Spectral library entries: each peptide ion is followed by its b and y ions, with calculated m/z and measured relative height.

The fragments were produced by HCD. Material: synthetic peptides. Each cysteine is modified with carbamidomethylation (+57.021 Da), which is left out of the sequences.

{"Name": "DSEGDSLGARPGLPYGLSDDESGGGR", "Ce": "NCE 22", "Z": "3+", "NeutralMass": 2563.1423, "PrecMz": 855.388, "peak_list": [[203.0663, 5, "b2"], [332.1089, 4, "b3"], [346.1833, 3, "y4"], [389.1303, 6, "b4"], [433.2154, 6, "y5"], [440.1756, 1, "y9²⁺"], [494.7202, 4, "b10²⁺"], [496.7176, 2, "y10²⁺"], [504.1573, 12, "b5"], [525.2283, 4, "y11²⁺"], [562.2579, 5, "y6"], [591.1893, 8, "b6"], [628.2993, 20, "b13²⁺"], [655.2864, 84, "y13²⁺"], [676.8257, 5, "b14²⁺"], [677.2849, 7, "y7"], [704.2733, 17, "b7"], [711.8284, 2, "y14²⁺"], [758.3574, 9, "b15²⁺"], [761.2948, 5, "b8"], [786.8681, 9, "b16²⁺"], [788.8655, 54, "y16²⁺"], [792.3118, 13, "y8"], [832.3319, 7, "b9"], [843.4101, 22, "b17²⁺"], [866.9161, 27, "y17²⁺"], [879.3439, 34, "y9"], [886.9261, 6, "b18²⁺"], [902.4346, 15, "y18²⁺"], [930.9454, 100, "y19²⁺"], [944.4396, 2, "b19²⁺"], [987.4874, 26, "y20²⁺"], [988.4330, 36, "b10"], [992.4279, 5, "y10"], [1031.0034, 26, "y21²⁺"], [1049.4495, 16, "y11"], [1066.4744, 2, "b21²⁺"], [1088.5168, 9, "y22²⁺"], [1117.0276, 32, "y23²⁺"], [1142.5072, 1, "b12"], [1181.5490, 6, "y24²⁺"], [1212.5127, 4, "y12"], [1255.5913, 29, "b13"], [1309.5656, 19, "y13"], [1576.7238, 2, "y16"]]}

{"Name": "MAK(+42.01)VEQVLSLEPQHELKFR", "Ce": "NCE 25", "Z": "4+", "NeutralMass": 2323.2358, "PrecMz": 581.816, "peak_list": [[301.1544, 2, "b5²⁺"], [365.1836, 9, "b6²⁺"], [373.1904, 6, "b3"], [414.7178, 8, "b7²⁺"], [432.9068, 2, "y10³⁺"], [461.9175, 4, "y11³⁺"], [471.2599, 3, "b8²⁺"], [472.2588, 6, "b4"], [499.6122, 12, "y12³⁺"], [514.7759, 4, "b9²⁺"], [527.7933, 28, "y8²⁺"], [532.6350, 2, "y13³⁺"], [592.3146, 12, "y9²⁺"], [601.3014, 6, "b5"], [618.3354, 3, "y15³⁺"], [648.8566, 19, "y10²⁺"], [692.3726, 100, "y11²⁺"], [708.0600, 3, "y17³⁺"], [729.3600, 27, "b6"], [731.7391, 1, "y18³⁺"], [748.9146, 63, "y12²⁺"], [798.4489, 12, "y13²⁺"], [828.4284, 24, "b7"], [862.4781, 1, "y14²⁺"], [926.9995, 2, "y15²⁺"], [941.5125, 1, "b8"], [976.5336, 2, "y16²⁺"], [1054.5792, 4, "y8"]]}

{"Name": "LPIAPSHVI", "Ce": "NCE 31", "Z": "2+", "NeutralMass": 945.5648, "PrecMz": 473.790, "peak_list": [[132.1019, 8, "y1"], [211.1441, 74, "b2"], [231.1703, 16, "y2"], [324.2282, 5, "b3"], [358.7081, 11, "b7²⁺"], [368.2292, 23, "y3"], [395.2653, 9, "b4"], [408.2423, 5, "b8²⁺"], [417.2476, 84, "y8²⁺"], [455.2613, 9, "y4"], [552.3140, 85, "y5"], [579.3501, 3, "b6"], [623.3511, 100, "y6"], [716.4090, 7, "b7"], [736.4352, 40, "y7"], [833.4880, 17, "y8"]]}

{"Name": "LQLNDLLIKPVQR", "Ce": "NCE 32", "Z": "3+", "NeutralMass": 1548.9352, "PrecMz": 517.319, "peak_list": [[175.1190, 9, "y1"], [242.1499, 55, "b2"], [250.1530, 4, "y4²⁺"], [303.1775, 3, "y2"], [314.2005, 7, "y5²⁺"], [355.2340, 3, "b3"], [370.7425, 3, "y6²⁺"], [402.2459, 2, "y3"], [427.2845, 9, "y7²⁺"], [483.8266, 25, "y8²⁺"], [499.2987, 85, "y4"], [541.3400, 19, "y9²⁺"], [584.3038, 3, "b5"], [598.3615, 37, "y10²⁺"], [627.3937, 48, "y5"], [654.9036, 100, "y11²⁺"], [697.3879, 2, "b6"], [718.9328, 13, "y12²⁺"], [740.4777, 39, "y6"], [853.5618, 21, "y7"], [966.6459, 4, "y8"], [1081.6729, 4, "y9"], [1195.7157, 3, "y10"]]}

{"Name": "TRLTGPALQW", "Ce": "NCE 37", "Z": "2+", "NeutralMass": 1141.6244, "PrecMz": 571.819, "peak_list": [[205.0972, 24, "y1"], [258.1561, 4, "b2"], [313.6847, 6, "b6²⁺"], [333.1557, 5, "y2"], [349.2032, 4, "b7²⁺"], [371.2401, 2, "b3"], [472.2878, 4, "b4"], [529.3093, 23, "b5"], [626.3621, 2, "b6"], [697.3992, 100, "b7"], [810.4832, 43, "b8"], [938.5418, 29, "b9"]]}

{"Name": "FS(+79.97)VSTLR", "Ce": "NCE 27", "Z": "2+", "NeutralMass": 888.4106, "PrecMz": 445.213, "peak_list": [[175.1190, 11, "y1"], [238.6450, 1, "y4²⁺"], [288.2030, 4, "y2"], [315.0740, 13, "b2"], [389.2507, 16, "y3"], [476.2827, 100, "y4"], [575.3511, 43, "y5"], [742.3495, 18, "y6"]]}

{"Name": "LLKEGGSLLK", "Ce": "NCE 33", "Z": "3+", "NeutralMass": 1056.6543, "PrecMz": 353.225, "peak_list": [[147.1128, 67, "y1"], [227.1754, 5, "b2"], [230.6601, 1, "y4²⁺"], [260.1969, 50, "y2"], [355.2704, 1, "b3"], [373.2809, 15, "y3"], [460.3130, 9, "y4"], [472.7924, 3, "y9²⁺"], [484.3130, 1, "b4"], [517.3344, 7, "y5"], [574.3559, 52, "y6"], [598.3559, 1, "b6"], [685.3879, 48, "b7"], [703.3985, 100, "y7"], [798.4720, 1, "b8"], [831.4935, 14, "y8"]]}